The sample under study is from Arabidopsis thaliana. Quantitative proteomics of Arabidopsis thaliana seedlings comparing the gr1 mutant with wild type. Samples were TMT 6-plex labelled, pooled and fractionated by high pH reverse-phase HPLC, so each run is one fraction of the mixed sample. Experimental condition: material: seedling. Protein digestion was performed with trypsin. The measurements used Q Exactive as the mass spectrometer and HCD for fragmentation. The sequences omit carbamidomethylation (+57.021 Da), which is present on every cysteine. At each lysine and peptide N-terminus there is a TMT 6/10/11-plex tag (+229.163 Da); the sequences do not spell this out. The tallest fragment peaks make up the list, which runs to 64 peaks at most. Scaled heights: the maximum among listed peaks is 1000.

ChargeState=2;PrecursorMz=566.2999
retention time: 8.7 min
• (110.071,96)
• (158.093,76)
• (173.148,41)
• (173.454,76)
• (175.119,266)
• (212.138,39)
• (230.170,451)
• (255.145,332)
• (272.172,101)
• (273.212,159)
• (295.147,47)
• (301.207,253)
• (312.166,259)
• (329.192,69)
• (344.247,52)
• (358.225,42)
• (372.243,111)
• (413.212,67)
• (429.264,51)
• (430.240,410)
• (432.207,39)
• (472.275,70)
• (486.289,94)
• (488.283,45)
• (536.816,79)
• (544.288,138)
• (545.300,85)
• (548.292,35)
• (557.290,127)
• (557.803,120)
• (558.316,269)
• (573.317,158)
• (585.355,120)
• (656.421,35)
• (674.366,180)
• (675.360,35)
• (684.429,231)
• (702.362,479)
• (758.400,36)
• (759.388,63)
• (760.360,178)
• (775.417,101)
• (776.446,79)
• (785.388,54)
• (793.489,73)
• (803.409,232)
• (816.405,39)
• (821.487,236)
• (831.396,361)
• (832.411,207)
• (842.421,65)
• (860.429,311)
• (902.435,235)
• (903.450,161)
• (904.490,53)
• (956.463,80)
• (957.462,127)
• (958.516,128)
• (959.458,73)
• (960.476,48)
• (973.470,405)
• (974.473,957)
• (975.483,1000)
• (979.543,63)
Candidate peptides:
- AAGGSETGPR | very high, 99%
PTMs: only the fixed ones | Precursor error: -2.7 ppm | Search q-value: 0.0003 | Neutral mass: 1130.585 Da | Order not fixed by the main ion series: none
Peak identities: y1-NH3 (158.093); y1 (175.119); whole tag (230.170); y2-NH3 (255.145); y2 (272.172); a1 (273.212); b1 (301.207); y3-NH3 (312.166); y3 (329.192); a2 (344.247); b2 (372.243); y4-NH3 (413.212); b3 (429.264); y4 (430.240); b4 (486.289); parent-H2O++ (557.290); b5 (573.317); a6 (674.366); b6 (702.362); y8 (760.360); a7 (775.417); b7 (803.409); y9 (831.396); b8-H2O (842.421); b8 (860.429)